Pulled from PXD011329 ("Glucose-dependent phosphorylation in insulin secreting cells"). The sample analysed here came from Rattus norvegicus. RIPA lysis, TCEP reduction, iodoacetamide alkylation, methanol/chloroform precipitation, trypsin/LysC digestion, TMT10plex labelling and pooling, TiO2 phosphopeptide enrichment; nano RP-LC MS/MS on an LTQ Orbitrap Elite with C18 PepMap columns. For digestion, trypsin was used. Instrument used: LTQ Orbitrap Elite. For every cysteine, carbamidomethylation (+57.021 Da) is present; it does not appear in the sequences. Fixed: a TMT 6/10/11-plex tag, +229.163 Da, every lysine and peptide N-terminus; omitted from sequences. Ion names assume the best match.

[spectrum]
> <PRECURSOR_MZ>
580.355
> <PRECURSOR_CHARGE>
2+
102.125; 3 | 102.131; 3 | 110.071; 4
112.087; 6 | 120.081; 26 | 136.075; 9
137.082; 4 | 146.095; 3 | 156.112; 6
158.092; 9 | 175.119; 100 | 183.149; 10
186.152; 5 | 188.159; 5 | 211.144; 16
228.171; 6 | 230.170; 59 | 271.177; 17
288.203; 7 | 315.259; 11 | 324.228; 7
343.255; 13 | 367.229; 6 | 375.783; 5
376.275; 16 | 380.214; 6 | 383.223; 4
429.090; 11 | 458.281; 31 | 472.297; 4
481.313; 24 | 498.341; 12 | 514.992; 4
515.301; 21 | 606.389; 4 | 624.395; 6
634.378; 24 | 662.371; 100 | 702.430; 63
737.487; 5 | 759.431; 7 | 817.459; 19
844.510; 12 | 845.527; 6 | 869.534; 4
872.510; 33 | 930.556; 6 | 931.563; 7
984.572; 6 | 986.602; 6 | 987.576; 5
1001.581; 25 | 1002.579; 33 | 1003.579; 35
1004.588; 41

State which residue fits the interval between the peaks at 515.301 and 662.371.
The separation is 147.070, consistent with phenylalanine (F) at residue mass 147.068.

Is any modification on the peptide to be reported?
No modification to report.

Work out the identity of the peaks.
112.09 -> Imm-R-NH3, 120.08 -> Imm-F, 158.09 -> y1-NH3, 175.12 -> y1, 183.15 -> internal PL-CO, 211.14 -> internal PL, 230.17 -> tag ion, 271.18 -> y2-NH3, 288.20 -> y2, 315.26 -> a1, 324.23 -> internal PLL, 343.26 -> b1, 458.28 -> b2, 481.31 -> y4-NH3, 498.34 -> y4, 515.30 -> b3, 634.38 -> a4, 662.37 -> b4, 702.43 -> y6, 759.43 -> b5, 817.46 -> y7, 844.51 -> a6, 872.51 -> b6

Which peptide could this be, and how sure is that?
LDGFPLLR [0.99]